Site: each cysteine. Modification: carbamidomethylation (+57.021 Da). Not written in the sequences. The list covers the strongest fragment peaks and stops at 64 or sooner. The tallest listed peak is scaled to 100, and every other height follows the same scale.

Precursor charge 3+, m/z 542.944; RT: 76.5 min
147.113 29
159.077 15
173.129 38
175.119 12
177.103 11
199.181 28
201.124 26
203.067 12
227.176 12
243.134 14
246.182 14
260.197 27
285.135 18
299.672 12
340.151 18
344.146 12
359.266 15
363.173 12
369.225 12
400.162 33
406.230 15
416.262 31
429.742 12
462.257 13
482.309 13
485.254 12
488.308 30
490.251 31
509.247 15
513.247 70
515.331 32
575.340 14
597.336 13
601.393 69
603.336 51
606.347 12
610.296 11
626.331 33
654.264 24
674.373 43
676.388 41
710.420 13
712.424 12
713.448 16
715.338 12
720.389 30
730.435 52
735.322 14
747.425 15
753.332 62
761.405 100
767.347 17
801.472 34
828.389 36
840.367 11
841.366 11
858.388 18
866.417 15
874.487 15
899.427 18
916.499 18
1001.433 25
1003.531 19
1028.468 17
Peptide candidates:
- VDGHSWALSAIDDLK - 99%
Intensity explained: 26% | Bond coverage: 7 of 14 | Source protein: Nuclear pore complex protein Nup155 (Nup155, A0A8C2N6I4) | Protein positions: 455-469 | Neutral mass: 1625.810 Da | Residues whose order the peaks leave open: V1-A7
Interpreted peaks: 147.11 -> y1, 260.20 -> y2, 344.15 -> internal-IDD, 490.25 -> y4, 603.34 -> y5, 674.37 -> y6, 735.32 -> b7-H2O, 753.33 -> b7, 761.41 -> y7, 866.42 -> b8, 874.49 -> y8
Probably co-isolated: FHDIISDAEIEIVK (3+, m/z 543.62): 246.18 -> y2, 285.14 -> b2, 359.27 -> y3, 400.16 -> b3, 488.31 -> y4, 513.25 -> b4, 601.39 -> y5, 626.33 -> b5, 730.44 -> y6, 801.47 -> y7, 828.39 -> b7, 899.43 -> b8, 916.50 -> y8, 1003.53 -> y9, 1028.47 -> b9

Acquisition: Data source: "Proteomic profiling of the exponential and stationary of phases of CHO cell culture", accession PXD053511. The material is from Cricetulus griseus. Sample conditions: strain: CHO-K1GS (non-antibody producing); material: cell pellet; medium: CD FortiCHO with 4 mM L-glutamine; treatment: cycloheximide before harvest; dose: 100 µg/ml for 5 min; time: 96 h (exponential phase). Protease for the digest: trypsin. The instrument was Orbitrap Eclipse, and the fragmentation method was HCD.